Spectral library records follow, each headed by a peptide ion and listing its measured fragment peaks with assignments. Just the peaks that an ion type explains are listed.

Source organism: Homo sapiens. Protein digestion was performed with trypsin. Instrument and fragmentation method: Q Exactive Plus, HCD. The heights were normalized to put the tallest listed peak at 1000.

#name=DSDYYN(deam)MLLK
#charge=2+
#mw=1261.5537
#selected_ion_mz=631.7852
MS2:
129.102 <514> <y1-H2O>
136.075 <1000> <imm Y>
147.113 <423> <y1>
175.071 <883> <a2>
185.056 <522> <b2-H2O>
203.066 <518> <b2>
260.197 <528> <y2>
300.082 <623> <b3-H2O>
318.094 <519> <b3>
373.283 <259> <y3>
504.323 <249> <y4>
619.345 <471> <y5>
782.414 <957> <y6>
945.474 <467> <y7>
1060.492 <490> <y8>
Chance of being right: 98%